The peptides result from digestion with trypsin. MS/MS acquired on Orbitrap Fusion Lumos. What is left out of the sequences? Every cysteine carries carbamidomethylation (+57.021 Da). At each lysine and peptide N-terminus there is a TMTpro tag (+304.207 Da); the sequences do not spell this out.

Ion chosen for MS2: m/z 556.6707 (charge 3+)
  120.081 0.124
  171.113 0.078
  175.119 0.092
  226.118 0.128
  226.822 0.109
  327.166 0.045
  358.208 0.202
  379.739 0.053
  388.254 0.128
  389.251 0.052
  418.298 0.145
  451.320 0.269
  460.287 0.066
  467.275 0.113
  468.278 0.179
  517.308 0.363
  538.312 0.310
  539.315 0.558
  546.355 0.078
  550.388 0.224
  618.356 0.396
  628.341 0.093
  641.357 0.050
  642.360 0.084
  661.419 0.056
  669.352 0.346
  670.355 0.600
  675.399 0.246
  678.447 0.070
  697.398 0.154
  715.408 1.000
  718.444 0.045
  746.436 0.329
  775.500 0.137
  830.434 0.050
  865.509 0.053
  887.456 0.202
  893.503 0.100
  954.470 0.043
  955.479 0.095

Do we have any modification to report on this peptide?
No.

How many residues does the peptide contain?
It contains 9 residues.

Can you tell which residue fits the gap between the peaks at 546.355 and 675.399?
The gap amounts to 129.044; the matching residue is glutamate (E) at residue mass 129.043.

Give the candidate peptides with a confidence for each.
IQEAFPQVK, secure, 99%

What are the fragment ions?
immonium F = 120.081 | y4-NH3 2+ = 379.739 | y4 2+ = 388.254 | b1 = 418.298 | y1 = 451.320 | b2 = 546.355 | y2 = 550.388 | y3-NH3 = 661.419 | b3 = 675.399 | y3 = 678.447 | a4 = 718.444 | b4 = 746.436 | y4 = 775.500 | a5 = 865.509 | b5 = 893.503
Probable second peptide in the scan: YAMIGDPTGALTR [z=3] - y1 = 175.119 | y3 = 389.251 | y4 = 460.287 | y5 = 517.308 | b2 = 539.315 | y6 = 618.356 | b3 = 670.355 | y7 = 715.408 | y8 = 830.434 | y9 = 887.456